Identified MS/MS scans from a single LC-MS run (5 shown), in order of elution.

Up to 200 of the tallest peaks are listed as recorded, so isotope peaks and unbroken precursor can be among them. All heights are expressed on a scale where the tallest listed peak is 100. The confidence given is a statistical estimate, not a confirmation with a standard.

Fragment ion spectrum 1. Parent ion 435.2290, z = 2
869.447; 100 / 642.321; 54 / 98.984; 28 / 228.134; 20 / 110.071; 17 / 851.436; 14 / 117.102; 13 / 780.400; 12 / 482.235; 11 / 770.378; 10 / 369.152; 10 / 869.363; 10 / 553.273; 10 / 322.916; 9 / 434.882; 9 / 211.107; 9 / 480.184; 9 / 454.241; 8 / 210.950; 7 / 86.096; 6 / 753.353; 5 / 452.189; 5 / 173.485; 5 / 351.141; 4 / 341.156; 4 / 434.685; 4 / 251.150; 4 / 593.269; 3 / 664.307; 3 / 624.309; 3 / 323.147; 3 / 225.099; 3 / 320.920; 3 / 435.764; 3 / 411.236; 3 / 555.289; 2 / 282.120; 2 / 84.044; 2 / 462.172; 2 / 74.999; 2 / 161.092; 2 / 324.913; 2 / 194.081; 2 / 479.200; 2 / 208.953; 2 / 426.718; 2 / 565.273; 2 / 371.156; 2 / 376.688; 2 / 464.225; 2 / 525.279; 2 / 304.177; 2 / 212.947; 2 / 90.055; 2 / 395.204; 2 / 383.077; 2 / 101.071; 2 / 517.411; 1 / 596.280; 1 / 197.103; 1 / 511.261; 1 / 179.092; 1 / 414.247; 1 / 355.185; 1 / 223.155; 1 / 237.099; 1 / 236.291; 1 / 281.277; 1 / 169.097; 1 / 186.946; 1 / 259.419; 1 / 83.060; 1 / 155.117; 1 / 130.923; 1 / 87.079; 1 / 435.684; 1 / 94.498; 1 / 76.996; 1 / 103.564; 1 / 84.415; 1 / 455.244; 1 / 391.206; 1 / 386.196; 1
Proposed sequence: VQSGSHLAA [firm]
Fragment matches:
84.044: Q-NH3 immonium
86.096: L/I immonium
90.055: y1
101.071: Q immonium
110.071: H immonium
161.092: y2
211.107: b2-NH3
228.134: b2
282.120: internal GSH
355.185: b7++
369.152: internal SGSH
376.688: y8-H2O++
395.204: internal GSHL
411.236: y4
426.718: precursor-NH3++
555.289: y6
596.280: b6
624.309: y7-H2O
642.321: y7
753.353: y8-NH3
770.378: y8
780.400: b8
869.447: precursor

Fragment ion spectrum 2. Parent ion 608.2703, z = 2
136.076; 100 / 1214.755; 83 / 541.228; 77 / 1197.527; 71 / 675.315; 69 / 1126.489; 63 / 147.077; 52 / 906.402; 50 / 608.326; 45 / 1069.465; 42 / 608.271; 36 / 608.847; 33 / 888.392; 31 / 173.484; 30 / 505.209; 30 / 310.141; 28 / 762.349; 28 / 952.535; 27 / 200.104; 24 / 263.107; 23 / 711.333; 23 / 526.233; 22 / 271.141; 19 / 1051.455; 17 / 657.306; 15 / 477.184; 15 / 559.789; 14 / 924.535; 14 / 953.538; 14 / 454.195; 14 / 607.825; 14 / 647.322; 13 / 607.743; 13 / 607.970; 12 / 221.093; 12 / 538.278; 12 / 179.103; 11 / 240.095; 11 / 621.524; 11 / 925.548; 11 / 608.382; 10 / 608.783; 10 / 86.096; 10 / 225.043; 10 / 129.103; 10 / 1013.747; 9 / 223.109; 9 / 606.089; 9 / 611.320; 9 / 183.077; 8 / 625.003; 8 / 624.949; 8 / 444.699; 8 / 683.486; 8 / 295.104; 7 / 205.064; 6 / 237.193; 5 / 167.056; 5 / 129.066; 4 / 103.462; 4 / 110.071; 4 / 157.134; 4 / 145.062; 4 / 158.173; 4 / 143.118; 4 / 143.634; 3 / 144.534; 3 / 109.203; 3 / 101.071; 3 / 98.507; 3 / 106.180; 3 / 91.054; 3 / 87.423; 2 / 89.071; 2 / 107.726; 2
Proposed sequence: AQASM[Oxidation]GLSGSYGA [firm]
Fragment matches:
86.096: L/I immonium
101.071: Q immonium
129.066: y2-H2O
136.076: Y immonium
145.062: internal SG
147.077: y2
183.077: b2-NH3
200.104: b2
205.064: internal M[Oxidation]G
221.093: internal YG
271.141: b3
310.141: y3
454.195: y5
505.209: b5
541.228: y6
608.271: precursor++
611.320: b7-CH4SO
647.322: a7
657.306: b7-H2O
675.315: b7
711.333: y8
762.349: b8
888.392: b10-H2O
906.402: b10
1051.455: b11-H2O
1069.465: b11
1126.489: b12

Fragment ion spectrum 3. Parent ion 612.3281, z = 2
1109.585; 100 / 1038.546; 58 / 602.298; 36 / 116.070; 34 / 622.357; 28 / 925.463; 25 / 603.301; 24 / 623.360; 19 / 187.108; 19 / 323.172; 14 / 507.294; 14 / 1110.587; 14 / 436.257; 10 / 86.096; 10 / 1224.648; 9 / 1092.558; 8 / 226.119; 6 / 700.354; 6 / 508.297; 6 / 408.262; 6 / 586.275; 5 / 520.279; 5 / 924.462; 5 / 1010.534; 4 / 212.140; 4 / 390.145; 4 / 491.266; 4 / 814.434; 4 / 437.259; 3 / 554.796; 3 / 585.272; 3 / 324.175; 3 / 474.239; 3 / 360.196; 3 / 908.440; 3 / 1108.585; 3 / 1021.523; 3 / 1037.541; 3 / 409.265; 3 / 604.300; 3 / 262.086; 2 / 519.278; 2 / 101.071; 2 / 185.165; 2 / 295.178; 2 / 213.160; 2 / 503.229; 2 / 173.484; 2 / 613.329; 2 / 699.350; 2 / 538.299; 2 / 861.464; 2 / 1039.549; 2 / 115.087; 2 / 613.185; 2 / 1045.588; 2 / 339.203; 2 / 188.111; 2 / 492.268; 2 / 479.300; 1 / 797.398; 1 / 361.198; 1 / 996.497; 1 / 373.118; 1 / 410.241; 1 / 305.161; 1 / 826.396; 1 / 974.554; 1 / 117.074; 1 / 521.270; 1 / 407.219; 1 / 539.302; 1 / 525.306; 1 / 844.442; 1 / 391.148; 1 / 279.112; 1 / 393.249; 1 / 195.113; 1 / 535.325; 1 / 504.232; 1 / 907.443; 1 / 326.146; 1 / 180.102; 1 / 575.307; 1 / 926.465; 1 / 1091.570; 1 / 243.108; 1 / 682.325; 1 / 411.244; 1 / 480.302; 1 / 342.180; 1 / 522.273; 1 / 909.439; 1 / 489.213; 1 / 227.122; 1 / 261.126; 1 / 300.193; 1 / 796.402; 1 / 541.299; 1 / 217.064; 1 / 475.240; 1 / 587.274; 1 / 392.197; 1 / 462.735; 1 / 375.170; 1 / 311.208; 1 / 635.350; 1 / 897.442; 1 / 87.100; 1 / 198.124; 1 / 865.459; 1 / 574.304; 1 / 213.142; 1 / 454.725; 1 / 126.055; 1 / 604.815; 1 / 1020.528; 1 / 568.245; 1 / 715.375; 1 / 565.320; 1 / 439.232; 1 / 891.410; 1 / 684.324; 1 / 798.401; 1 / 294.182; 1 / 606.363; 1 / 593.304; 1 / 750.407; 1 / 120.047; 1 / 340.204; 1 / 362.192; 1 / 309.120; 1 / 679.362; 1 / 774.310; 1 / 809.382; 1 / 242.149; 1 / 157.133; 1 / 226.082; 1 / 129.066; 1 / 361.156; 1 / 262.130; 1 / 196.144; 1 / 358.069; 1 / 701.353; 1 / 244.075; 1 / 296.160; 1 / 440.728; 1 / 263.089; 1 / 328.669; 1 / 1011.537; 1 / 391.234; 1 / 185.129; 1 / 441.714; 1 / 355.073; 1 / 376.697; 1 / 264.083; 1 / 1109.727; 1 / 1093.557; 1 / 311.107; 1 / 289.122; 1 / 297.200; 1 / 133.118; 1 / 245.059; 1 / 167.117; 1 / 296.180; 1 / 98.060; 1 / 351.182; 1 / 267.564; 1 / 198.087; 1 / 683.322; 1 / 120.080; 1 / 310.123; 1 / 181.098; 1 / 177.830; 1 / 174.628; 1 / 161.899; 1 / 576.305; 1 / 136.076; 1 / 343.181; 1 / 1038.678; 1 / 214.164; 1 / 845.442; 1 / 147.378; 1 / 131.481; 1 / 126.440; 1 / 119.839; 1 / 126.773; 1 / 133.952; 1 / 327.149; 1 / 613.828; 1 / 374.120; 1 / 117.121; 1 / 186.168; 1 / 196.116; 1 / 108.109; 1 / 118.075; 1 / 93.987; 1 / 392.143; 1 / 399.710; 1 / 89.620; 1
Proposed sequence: VLM[Oxidation]NQPPQIAP [firm]
Fragment matches:
86.096: L/I immonium
87.100: L/I immonium isotope
98.060: y1-H2O
101.071: Q immonium
116.070: y1
117.074: y1 isotope
185.165: a2
186.168: a2 isotope
187.108: y2
188.111: y2 isotope
213.160: b2
214.164: b2 isotope
300.193: y3
323.172: internal QPP
324.175: internal QPP isotope
339.203: internal PQI
340.204: internal PQI isotope
360.196: b3
361.198: b3 isotope
375.170: internal LM[Oxidation]N
390.145: internal M[Oxidation]NQ
391.148: internal M[Oxidation]NQ isotope
410.241: y4-H2O
436.257: internal PPQI
437.259: internal PPQI isotope
474.239: b4
475.240: b4 isotope
503.229: internal LM[Oxidation]NQ
504.232: internal LM[Oxidation]NQ isotope
507.294: internal PPQIA
508.297: internal PPQIA isotope
525.306: y5
538.299: b5-CH4SO
539.302: b5-CH4SO isotope
574.304: a5
585.272: b5-NH3
602.298: b5
603.301: b5 isotope
604.300: b5 2nd isotope
622.357: y6
623.360: y6 isotope
635.350: b6-CH4SO
682.325: b6-NH3
683.322: b6-NH3 isotope
699.350: b6
796.402: b7
907.443: b8-NH3
924.462: b8
1020.528: b9-NH3
1037.541: b9
1108.585: b10

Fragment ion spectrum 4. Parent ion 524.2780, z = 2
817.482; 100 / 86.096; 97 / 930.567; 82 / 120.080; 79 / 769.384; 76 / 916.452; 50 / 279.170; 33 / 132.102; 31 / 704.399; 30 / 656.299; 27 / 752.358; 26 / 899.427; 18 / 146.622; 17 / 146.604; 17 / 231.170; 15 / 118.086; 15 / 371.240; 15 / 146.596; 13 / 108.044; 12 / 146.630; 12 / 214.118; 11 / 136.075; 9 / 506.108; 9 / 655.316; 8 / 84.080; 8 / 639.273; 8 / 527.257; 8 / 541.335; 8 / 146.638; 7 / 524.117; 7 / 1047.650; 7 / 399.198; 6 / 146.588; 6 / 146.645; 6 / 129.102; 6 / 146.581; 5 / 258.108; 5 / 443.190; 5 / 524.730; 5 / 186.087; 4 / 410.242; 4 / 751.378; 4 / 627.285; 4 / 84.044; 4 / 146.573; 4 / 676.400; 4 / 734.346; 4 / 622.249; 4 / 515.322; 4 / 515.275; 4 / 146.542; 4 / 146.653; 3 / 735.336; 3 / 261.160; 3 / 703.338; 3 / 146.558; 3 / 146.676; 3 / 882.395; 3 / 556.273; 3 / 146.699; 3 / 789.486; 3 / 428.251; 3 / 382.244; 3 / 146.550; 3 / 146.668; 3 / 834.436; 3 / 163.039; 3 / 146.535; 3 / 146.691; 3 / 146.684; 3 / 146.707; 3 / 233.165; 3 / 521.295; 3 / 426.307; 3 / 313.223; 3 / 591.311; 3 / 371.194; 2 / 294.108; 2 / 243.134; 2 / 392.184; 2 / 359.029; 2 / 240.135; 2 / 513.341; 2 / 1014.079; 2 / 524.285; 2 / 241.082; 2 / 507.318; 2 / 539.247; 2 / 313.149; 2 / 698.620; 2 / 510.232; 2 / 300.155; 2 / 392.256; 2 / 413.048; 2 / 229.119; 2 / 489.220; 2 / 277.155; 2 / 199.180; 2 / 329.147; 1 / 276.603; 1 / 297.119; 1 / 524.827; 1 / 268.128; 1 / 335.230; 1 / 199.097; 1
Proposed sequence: NVNAQELFL [firm]
Fragment matches:
84.044: E-H2O immonium
86.096: L/I immonium
120.080: F immonium
132.102: y1
186.087: internal NA
214.118: b2
243.134: internal EL
258.108: internal QE
261.160: y2-H2O
279.170: y2
329.147: internal AQE
371.194: internal QEL
392.256: y3
399.198: b4
443.190: internal NAQE
510.232: b5-NH3
515.275: precursor-H2O++
521.295: y4
527.257: b5
639.273: b6-NH3
656.299: b6
751.378: b7-H2O
752.358: b7-NH3
769.384: b7
834.436: y7
899.427: b8-NH3
916.452: b8

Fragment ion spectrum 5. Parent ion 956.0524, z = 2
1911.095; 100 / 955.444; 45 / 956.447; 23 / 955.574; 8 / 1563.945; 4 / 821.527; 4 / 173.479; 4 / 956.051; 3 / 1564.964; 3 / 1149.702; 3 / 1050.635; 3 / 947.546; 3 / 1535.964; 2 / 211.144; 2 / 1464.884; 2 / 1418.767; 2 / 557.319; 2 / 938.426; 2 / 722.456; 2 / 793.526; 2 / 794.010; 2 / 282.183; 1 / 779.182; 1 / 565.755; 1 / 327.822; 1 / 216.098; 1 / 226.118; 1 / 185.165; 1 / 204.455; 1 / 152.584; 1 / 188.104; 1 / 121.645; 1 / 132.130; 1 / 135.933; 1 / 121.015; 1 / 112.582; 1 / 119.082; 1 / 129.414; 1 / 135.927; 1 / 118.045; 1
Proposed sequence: RLLEPLVTQVTTLVNTN [good]
Fragment matches:
216.098: y2-H2O
722.456: b6
821.527: b7
947.546: precursor-NH3++
956.051: precursor++
1050.635: b9
1149.702: b10
1464.884: b13
1535.964: a14
1563.945: b14
1911.095: precursor

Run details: Sample: Homo sapiens. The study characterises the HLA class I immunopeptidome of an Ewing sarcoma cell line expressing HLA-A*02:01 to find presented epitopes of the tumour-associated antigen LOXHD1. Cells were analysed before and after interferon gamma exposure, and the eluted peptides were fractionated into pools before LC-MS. Sample details: run type: fraction series; strain: SK-N-MC expressing HLA-A*02:01; material: cells; health: Ewing sarcoma; treatment: untreated; extract: HLA class I peptides (bb7.2 immunoprecipitation); fraction: 8. Peptides analyzed as is, no protease digest. MS instrument: Orbitrap Fusion.